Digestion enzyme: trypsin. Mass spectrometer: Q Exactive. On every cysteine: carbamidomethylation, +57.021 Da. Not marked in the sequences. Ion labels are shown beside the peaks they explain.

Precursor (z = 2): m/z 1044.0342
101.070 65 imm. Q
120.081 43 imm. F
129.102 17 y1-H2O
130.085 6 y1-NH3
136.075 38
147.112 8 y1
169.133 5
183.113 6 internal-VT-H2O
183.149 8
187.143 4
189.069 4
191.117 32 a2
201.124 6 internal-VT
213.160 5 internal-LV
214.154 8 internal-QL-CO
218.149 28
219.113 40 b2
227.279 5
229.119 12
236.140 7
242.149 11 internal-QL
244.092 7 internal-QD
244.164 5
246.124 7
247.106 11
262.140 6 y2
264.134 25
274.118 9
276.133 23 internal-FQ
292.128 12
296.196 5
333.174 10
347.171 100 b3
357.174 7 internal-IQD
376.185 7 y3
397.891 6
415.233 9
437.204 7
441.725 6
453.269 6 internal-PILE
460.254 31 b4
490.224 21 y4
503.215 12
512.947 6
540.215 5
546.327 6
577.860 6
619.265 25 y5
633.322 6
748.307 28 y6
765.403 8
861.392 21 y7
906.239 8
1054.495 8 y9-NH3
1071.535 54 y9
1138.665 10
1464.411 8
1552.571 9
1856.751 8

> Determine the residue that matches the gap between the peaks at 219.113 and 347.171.
The interval measures 128.058 and matches glutamine (Q), residue mass 128.059.

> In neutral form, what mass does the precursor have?
2086.054 Da, found by subtracting 1.00728 from the m/z and multiplying the difference by 2.

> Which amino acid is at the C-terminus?
That is lysine (K).

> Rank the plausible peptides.
1) AFQLVTIQDPILEENNDK (very high)

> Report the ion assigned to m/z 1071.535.
m/z 1071.535: y9, the last 9 residues (PILEENNDK), charge 1+.